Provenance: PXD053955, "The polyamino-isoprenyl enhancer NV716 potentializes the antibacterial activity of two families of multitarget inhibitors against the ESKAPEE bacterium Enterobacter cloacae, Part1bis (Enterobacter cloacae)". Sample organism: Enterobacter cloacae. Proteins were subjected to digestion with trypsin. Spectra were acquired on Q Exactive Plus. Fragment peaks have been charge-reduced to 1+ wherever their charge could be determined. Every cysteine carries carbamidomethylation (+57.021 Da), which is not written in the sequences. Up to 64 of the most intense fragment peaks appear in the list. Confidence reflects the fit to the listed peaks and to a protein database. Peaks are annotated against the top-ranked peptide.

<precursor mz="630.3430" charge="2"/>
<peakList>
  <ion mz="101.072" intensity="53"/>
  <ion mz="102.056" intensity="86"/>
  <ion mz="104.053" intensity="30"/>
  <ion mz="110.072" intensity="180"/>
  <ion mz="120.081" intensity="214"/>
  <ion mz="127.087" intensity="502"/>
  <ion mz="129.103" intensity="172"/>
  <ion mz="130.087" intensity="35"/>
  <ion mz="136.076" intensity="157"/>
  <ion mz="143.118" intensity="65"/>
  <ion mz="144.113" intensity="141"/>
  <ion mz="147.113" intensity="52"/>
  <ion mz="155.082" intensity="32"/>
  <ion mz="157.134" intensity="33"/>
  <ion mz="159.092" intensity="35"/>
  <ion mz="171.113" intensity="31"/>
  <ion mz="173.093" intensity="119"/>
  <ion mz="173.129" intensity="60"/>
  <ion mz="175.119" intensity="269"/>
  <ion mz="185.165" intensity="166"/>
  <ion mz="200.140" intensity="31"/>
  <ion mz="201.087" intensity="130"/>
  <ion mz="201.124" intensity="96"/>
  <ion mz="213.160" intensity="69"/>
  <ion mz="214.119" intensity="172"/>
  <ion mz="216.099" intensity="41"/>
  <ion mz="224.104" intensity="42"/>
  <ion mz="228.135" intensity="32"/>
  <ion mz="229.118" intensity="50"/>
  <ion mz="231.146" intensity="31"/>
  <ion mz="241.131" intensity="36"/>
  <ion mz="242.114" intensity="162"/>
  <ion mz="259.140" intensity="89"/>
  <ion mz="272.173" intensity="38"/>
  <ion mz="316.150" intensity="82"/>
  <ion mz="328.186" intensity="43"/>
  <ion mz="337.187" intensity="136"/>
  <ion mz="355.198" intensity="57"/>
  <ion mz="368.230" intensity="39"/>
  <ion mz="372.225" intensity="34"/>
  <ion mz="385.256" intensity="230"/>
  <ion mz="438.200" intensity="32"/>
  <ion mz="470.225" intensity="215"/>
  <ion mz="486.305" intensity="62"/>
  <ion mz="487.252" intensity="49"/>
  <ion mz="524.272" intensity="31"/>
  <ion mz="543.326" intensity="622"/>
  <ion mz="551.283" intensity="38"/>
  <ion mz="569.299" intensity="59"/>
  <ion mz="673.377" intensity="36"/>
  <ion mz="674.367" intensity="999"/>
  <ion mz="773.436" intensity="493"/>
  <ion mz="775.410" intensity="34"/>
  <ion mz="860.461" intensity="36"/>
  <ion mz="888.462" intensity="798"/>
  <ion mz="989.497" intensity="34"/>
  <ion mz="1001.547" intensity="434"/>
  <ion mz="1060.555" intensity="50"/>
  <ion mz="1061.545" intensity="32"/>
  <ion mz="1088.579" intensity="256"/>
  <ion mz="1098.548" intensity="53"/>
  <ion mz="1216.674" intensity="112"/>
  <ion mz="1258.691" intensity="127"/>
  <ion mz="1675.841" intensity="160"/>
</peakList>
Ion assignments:
175.119  y1+ +R
385.256  y3+ +PI
486.305  y4+ +T
543.326  y5+ +G
674.367  y6+ +M
773.436  y7+ +V
888.462  y8+ +D
1001.547  y9+ +L
1088.579  y10+ +S
259.140  b2+ +K[Carbamyl]S
372.225  b3+ +L
487.252  b4+ +D
368.230  y3-NH3+
241.131  b2-H2O+
242.114  b2-NH3+
355.198  b3-NH3+
470.225  b4-NH3+
569.299  b5-NH3+
144.113  a1+
231.146  a2+
173.129  int SL-CO
201.124  int SL
229.118  int LD
316.150  int SLD
328.186  int LDV
104.053  imm(M)
Proposed sequence: K[Carbamyl]SLDVMGTPIR 0.60 / [Carbamyl]-KSLDVMGTPIR 0.30
The peaks do not settle the modification site.
Measured neutral mass: 1258.671 Da